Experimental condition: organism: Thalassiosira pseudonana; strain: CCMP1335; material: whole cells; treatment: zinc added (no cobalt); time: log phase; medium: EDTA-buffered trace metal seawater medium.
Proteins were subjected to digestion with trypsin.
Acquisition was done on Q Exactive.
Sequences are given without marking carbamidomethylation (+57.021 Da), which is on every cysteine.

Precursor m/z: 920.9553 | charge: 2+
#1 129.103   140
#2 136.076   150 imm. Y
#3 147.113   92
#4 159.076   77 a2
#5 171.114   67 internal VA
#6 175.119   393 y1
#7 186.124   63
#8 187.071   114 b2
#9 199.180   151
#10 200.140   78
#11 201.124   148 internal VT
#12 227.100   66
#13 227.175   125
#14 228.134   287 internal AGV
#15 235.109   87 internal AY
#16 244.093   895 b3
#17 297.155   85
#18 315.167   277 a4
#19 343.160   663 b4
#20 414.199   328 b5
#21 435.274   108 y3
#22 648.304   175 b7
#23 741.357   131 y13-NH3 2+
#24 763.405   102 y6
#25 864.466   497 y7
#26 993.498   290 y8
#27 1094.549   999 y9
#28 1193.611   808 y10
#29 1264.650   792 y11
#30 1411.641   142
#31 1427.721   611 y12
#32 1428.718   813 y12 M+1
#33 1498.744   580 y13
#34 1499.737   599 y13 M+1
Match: DAGVAYAVTETAEQLFR (confident, 99%)
Modifications: none | Calculated mass: 1839.9003 Da | Cleavages seen: 12 of 16 | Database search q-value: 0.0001 | Protein match: 3-hydroxyisobutyrate dehydrogenase (THAPSDRAFT_2669, B8BV12) | Location: 263-279 | Neutral mass: 1839.896 Da | Order not fixed by the main ion series: D1-A2, A12-Q14, L15-F16